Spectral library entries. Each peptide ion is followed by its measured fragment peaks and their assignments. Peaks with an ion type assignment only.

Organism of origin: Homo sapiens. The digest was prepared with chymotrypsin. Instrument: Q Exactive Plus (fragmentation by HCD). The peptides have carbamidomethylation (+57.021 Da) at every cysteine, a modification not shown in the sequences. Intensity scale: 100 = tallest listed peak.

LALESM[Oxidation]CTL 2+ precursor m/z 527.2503
(102.055 13) Imm-E
(132.102 92) y1
(133.043 17) Imm-C(cam)
(157.133 81) a2
(185.128 100) b2
(215.139 20) y2-H2O
(233.149 29) y2
(298.212 16) b3
(312.154 8) int LES-H2O
(314.170 11) int ALE
(330.166 6) int LES
(346.105 12) int ESM[Oxidation]-H2O
(364.116 12) int ESM[Oxidation]
(393.179 15) y3
(395.106 6) int SM[Oxidation]C
(427.250 10) b4
(477.197 16) int LESM[Oxidation]
(496.273 10) b5-H2O
(514.277 8) b5
(597.324 6) b6-CH4SO
(661.313 9) b6
P(correct): 99%

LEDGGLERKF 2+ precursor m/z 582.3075
(102.055 17) Imm-E
(120.081 19) Imm-F
(166.086 16) y1
(215.139 90) a2
(217.082 3) int ED-CO
(227.066 3) int ED-H2O
(230.077 4) int DGG
(243.133 45) b2
(245.075 4) int ED
(294.179 4) y2
(343.162 2) int DGGL
(358.161 12) b3
(375.218 3) y6^2
(403.729 18) y7^2
(414.246 5) int ERK
(450.283 12) y3
(452.237 6) y8-H2O^2
(461.242 31) y8^2
(472.204 2) b5
(499.770 4) b9^2
(516.758 20) y9-H2O^2
(525.763 23) y9^2
(573.304 8) precursor-H2O^2
(579.325 14) y4
(692.407 5) y5
(749.428 14) y6
(806.451 49) y7
(903.469 4) y8-H2O
(904.455 7) y8-NH3
(921.477 100) y8
(998.521 2) b9
(1032.504 6) y9-H2O
(1050.520 23) y9
P(correct): 99%

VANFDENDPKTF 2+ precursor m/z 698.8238
(102.056 4) Imm-E
(120.081 25) Imm-F
(143.118 38) a2
(166.086 18) y1
(171.113 49) b2
(186.087 12) int AN
(213.087 3) int DP
(226.155 75) int PK
(234.124 33) int NF-CO
(249.124 3) y2-H2O
(262.118 8) int NF
(267.133 20) y2
(285.156 45) b3
(309.193 3) int PKT-H2O
(327.201 13) int PKT
(333.155 4) int ANF
(341.181 3) int DPK
(359.121 2) int DEN
(377.147 2) int NFD
(395.230 8) y3
(404.229 14) a4
(432.222 5) b4
(455.227 2) int NDPK
(474.148 7) int DEND
(474.270 17) y4-H2O
(492.281 100) y4
(506.187 3) int NFDE
(556.747 5) y9^2
(607.311 5) y5
(613.766 3) y10^2
(659.267 3) b6-NH3
(721.351 11) y6
(832.385 2) y7-H2O
(850.393 13) y7
(888.332 4) b8-NH3
(905.358 6) b8
(948.388 3) y8-NH3
(965.420 43) y8
(1112.488 19) y9
(1226.529 12) y10
(1280.532 2) y11-NH3
(1297.574 7) y11
P(correct): 99%

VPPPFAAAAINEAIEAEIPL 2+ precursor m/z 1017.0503
(102.055 7) Imm-E
(157.133 3) int AI-CO
(169.133 2) a2
(173.092 2) int EA-CO
(183.076 10) int EA-H2O
(185.128 4) int AI
(197.128 5) b2
(201.086 14) int EA
(211.143 1) y2-H2O
(215.139 2) int IE-CO
(226.082 2) int NE-H2O
(228.133 2) int IN
(229.154 100) y2
(243.133 17) int IE
(244.092 16) int NE
(297.118 1) int NEA-H2O
(312.118 10) int EAE-H2O
(314.170 11) int EAI
(315.129 6) int NEA
(330.129 10) int EAE
(342.238 5) y3
(357.176 2) int INE
(385.208 1) int AIEA
(428.213 4) int AINE
(439.233 2) int PPPF
(443.212 5) int EAIE
(510.269 4) int PPPFA
(538.300 1) b5
(555.294 1) int PPFAAA
(581.304 7) int PPPFAA
(609.339 3) b6
(680.375 4) b7
(751.411 7) b8
(822.449 14) b9
(907.541 1) a10
(935.532 28) b10
(1049.576 8) b11
(1178.618 13) b12
(1231.648 2) b13-H2O
(1232.636 4) b13-NH3
(1249.656 47) b13
(1345.722 1) b14-NH3
(1362.738 12) b14
(1491.784 3) b15
(1562.813 1) b16
(1691.860 3) b17
(1804.946 2) b18
P(correct): 90%
Could also be: PVPPFAAAAINEAIEAEIPL | 5%